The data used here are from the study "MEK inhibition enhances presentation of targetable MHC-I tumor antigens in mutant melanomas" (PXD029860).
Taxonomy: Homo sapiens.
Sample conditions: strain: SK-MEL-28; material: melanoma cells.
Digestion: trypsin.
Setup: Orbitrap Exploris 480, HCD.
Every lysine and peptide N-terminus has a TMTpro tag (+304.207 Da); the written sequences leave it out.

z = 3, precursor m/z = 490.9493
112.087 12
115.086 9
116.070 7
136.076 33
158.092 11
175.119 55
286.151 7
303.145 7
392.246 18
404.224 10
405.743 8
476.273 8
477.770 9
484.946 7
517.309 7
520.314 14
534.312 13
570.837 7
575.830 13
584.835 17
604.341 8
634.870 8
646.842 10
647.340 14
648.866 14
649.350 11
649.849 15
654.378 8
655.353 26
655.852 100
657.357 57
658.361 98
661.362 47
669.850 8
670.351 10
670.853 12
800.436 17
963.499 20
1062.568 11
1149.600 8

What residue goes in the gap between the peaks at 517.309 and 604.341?
Here the gap is 87.032, a match for serine (S) with its residue mass of 87.032.

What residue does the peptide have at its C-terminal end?
Arginine [R].

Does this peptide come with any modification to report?
Negative.

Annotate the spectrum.
y1 +R = 175.12, y3 +TQ = 404.22, y4 +L = 517.31, y5 +S = 604.34, y6 +G = 661.36, b1 +S = 392.25, b3 +VY = 654.38, b4++ +R = 405.74, b6++ +GS = 477.77, b7++ +L = 534.31, b8++ +T = 584.84, b9++ +Q = 648.87, y1-NH3 = 158.09, y2-NH3 = 286.15, y7-NH3 = 800.44, y8-NH3 = 963.50, y9-NH3 = 1062.57, b8-H2O++ = 575.83, prec-H2O+++ = 484.95, immonium R-NH3 = 112.09, immonium Y = 136.08

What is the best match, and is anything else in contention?
SVYRGSLTQR
Estimated probability: 99%

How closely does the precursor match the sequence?
The error is -1.0 ppm relative to the theoretical m/z of 490.9498.

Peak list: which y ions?
y1, y3, y4, y5 and y6.